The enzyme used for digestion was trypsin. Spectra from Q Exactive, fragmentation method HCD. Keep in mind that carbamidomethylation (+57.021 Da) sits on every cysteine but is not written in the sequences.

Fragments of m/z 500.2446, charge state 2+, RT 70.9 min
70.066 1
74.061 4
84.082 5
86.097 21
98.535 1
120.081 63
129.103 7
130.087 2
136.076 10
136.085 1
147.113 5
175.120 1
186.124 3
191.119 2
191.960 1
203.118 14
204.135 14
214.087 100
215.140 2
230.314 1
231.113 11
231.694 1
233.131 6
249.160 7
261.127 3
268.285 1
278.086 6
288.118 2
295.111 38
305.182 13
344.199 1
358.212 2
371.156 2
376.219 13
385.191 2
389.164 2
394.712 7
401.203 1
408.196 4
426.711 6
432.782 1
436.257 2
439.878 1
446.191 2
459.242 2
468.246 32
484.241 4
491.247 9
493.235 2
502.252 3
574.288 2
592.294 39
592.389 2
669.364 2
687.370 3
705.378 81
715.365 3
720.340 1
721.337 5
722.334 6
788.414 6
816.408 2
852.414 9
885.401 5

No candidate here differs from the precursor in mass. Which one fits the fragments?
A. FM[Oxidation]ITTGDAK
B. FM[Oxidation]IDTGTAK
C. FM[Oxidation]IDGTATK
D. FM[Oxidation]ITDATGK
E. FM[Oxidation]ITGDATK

FM[Oxidation]ITDATGK (D). Totals of matched b and y ions: 8 for A, 8 for B, 7 for C, 11 for D and 8 for E.

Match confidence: very strong
Assignments: 74.061 imm(T) | 84.082 imm(K-NH3) | 86.097 imm(L/I) | 120.081 imm(F) | 129.103 y1-H2O | 130.087 y1-NH3 | 147.113 y1 | 186.124 y2-H2O | 204.135 y2 | 215.140 int IT | 231.113 b2-CH4SO | 233.131 int M[Oxidation]I-CO | 261.127 int M[Oxidation]I | 288.118 int TDA | 295.111 b2 | 305.182 y3 | 344.199 b3-CH4SO | 358.212 y4-H2O | 376.219 y4 | 389.164 int TDAT | 394.712 y8-CH4SO++ | 401.203 int ITDA | 408.196 b3 | 426.711 y8++ | 468.246 p-CH4SO++ | 491.247 y5 | 574.288 y6-H2O | 592.294 y6 | 687.370 y7-H2O | 705.378 y7 | 788.414 y8-CH4SO | 852.414 y8